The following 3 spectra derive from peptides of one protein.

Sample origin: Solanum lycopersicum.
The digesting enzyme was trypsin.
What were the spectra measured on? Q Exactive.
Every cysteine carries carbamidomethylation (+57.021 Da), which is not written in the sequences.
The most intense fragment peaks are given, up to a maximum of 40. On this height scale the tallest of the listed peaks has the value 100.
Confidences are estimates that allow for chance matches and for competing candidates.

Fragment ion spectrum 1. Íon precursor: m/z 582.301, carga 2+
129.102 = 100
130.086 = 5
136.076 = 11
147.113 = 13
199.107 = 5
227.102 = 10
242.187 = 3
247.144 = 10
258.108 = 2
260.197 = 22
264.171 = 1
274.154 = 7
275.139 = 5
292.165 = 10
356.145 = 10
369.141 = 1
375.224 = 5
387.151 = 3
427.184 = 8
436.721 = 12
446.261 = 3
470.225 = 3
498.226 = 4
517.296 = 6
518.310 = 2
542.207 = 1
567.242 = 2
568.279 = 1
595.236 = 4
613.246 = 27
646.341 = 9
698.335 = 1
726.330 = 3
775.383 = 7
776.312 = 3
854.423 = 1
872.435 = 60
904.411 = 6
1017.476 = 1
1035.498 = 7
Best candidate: KYPEEAADLK
Conf.: firm, 99%
Other candidates: -
Fragment ions:
- 129.102: y1-H2O
- 130.086: y1-NH3
- 136.076: imm. Y
- 147.113: y1
- 199.107: internal-PE-CO
- 227.102: internal-PE
- 242.187: y2-H2O
- 258.108: internal-AAD
- 260.197: y2
- 264.171: a2
- 274.154: b2-H2O
- 275.139: b2-NH3
- 292.165: b2
- 356.145: internal-PEE
- 375.224: y3
- 387.151: internal-EAAD
- 427.184: internal-PEEA
- 436.721: y8++
- 446.261: y4
- 517.296: y5
- 613.246: internal-PEEAAD
- 646.341: y6
- 775.383: y7
- 854.423: y8-H2O
- 872.435: y8
- 904.411: b8
- 1035.498: y9

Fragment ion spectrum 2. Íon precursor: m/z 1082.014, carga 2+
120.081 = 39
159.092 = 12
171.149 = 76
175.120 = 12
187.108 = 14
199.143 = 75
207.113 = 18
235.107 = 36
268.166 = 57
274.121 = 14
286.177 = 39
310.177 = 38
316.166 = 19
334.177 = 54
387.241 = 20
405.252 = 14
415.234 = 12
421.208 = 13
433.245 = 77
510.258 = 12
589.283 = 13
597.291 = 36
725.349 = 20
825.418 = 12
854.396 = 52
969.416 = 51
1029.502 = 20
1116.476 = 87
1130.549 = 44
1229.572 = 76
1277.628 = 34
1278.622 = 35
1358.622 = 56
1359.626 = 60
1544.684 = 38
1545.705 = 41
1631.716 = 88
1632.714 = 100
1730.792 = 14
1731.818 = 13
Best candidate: VVSFVSWELFDEQSAEYK
Conf.: firm, 99%
Other candidates: -
Fragment ions:
- 120.081: imm. F
- 159.092: imm. W
- 171.149: a2
- 187.108: internal-VS
- 199.143: b2
- 207.113: internal-SF-CO
- 235.107: internal-SF
- 268.166: b3-H2O
- 274.121: internal-SW
- 286.177: b3
- 310.177: y2
- 316.166: internal-VSF-H2O
- 334.177: internal-VSF
- 405.252: a4
- 415.234: b4-H2O
- 421.208: y3-H2O
- 433.245: b4
- 510.258: y4
- 597.291: y5
- 725.349: y6
- 854.396: y7
- 969.416: y8
- 1116.476: y9
- 1229.572: y10
- 1358.622: y11
- 1359.626: y11 M+1
- 1544.684: y12
- 1631.716: y13
- 1632.714: y13 M+1
- 1730.792: y14

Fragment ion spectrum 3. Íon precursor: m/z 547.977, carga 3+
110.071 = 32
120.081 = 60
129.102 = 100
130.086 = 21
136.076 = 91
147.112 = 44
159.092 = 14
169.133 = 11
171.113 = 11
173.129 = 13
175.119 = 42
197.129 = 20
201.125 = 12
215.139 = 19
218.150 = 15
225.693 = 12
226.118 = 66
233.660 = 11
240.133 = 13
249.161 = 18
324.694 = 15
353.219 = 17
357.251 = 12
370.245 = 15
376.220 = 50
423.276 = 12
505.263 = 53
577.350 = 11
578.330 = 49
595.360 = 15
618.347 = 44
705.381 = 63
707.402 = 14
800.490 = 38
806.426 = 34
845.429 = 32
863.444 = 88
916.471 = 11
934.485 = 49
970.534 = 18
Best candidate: QKLPQLAGTSIEGTAK
Conf.: firm, 99%
Other candidates: -
Fragment ions:
- 120.081: b2-H2O++
- 129.102: y1-H2O
- 130.086: y1-NH3
- 147.112: y1
- 201.125: y2-NH3
- 218.150: y2
- 226.118: internal-PQ
- 240.133: b2-NH3
- 353.219: b3-NH3
- 370.245: b3
- 376.220: y4
- 505.263: y5
- 577.350: b5-H2O
- 578.330: b5-NH3
- 595.360: b5
- 618.347: y6
- 705.381: y7
- 806.426: y8
- 845.429: y9-H2O
- 863.444: y9
- 916.471: y10-H2O
- 934.485: y10

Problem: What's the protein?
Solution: transketolase (LOC101265735, A0A3Q7HEZ3).

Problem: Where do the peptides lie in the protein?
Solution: KYPEEAADLK (402-411), QKLPQLAGTSIEGTAK (604-619), VVSFVSWELFDEQSAEYK (663-680).

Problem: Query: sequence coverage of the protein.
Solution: The sequence coverage is 44 of 746 residues, equal to 6%.